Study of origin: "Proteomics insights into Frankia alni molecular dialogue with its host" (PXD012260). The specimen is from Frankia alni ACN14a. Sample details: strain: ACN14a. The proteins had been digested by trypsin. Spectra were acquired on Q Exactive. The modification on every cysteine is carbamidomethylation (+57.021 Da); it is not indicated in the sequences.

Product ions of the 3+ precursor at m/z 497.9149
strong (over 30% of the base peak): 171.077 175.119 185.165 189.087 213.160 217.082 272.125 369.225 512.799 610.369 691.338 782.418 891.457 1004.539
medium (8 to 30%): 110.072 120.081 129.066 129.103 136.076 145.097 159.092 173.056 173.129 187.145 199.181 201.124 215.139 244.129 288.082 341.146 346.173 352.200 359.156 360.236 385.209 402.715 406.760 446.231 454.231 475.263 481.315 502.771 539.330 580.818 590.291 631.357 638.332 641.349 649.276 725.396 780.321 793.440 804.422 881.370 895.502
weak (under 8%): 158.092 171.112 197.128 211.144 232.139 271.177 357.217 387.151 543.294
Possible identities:
#1 TDN(deam)GVLSLTDDKGR 0.99
Theoretical neutral mass: 1490.7213 Da | Precursor mass error: +1.1 ppm | Share of listed intensity explained: 39% | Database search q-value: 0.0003 | Protein match: ATP-binding protein (Partial) (FRAAL6056, Q0RCZ4) | Location: 29-42 | Organism: Frankia alni | Neutral mass: 1490.723 Da | Order taken from the database: T1-D2, G4-V5
Identified fragments: {"y1-NH3": 158.09, "y1": 175.12, "a2": 189.09, "b2": 217.08, "y2": 232.14, "N(deam)GV internal": 272.13, "DN(deam)G internal": 288.08, "y6++": 346.17, "DDK internal": 359.16, "y3": 360.24, "N(deam)GVL internal": 385.21, "DN(deam)GV internal": 387.15, "y7++": 402.72, "y8++": 446.23, "y4": 475.26, "y9++": 502.77, "y11++": 580.82, "y5": 590.29, "y12++": 638.33, "y6": 691.34, "y7": 804.42, "y8": 891.46, "y9": 1004.54}